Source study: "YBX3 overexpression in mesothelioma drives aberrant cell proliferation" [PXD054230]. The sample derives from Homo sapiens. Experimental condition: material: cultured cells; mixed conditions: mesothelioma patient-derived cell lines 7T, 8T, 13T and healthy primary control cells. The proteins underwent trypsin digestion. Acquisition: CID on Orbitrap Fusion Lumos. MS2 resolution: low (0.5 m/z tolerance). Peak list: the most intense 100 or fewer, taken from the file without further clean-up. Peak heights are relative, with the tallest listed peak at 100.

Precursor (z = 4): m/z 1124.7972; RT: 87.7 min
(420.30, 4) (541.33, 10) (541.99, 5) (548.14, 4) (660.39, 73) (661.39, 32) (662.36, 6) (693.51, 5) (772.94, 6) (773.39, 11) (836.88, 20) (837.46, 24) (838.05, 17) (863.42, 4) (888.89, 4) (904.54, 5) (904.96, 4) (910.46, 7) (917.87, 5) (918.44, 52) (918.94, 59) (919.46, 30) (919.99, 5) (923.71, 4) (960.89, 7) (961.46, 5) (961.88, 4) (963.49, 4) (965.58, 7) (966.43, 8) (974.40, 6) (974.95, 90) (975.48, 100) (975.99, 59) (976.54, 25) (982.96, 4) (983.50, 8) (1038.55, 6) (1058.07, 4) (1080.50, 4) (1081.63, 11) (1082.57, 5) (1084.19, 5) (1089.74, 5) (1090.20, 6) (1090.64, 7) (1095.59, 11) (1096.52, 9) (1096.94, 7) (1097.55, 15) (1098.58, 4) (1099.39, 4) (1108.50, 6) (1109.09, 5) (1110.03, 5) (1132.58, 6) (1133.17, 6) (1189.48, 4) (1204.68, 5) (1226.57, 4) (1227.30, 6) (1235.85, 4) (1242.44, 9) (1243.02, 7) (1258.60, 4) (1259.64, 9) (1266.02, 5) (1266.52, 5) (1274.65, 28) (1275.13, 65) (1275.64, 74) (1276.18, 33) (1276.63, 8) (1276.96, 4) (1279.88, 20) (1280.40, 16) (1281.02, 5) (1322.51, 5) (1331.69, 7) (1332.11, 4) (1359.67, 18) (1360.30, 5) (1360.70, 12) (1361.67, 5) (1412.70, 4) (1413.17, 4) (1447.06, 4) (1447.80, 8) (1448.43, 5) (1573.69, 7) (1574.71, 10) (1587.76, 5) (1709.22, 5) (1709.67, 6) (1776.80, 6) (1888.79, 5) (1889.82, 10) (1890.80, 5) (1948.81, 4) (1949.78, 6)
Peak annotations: 660.39 [y6], 773.39 [y7], 910.46 [y8], 1038.55 [y10], 1095.59 [y11], 1258.60 [y12], 1359.67 [y13], 1274.65 [y24 2+], 1412.70 [y26 2+], 420.30 [b1], 1081.63 [b4], 541.33 [b4 2+], 836.88 [b10 2+], 918.44 [b11 2+], 975.48 [b12 2+], 1132.58 [b15 2+], 1279.88 [b30 3+], 963.49 [y9-H2O], 661.39 [y6 isotope], 1082.57 [b4 isotope], 1096.52 [y11 isotope]
Best match: (tmtpro)-DNK(tmtpro)DGSC(cam)SAEYIPFAPGDYDVNITYGGAHIPGSPFR
Chance of being right: 0.99
Other possibilities: n/a
Precursor error: -1.8 ppm; Matched intensity: 33%; Bonds covered: 13 of 35; Organism: Homo sapiens; Precursor neutral mass: 4495.160 Da; Order taken from the database: N2-D4, G5-E10, P13-A15, P16-I23, G27-A28, P31-R36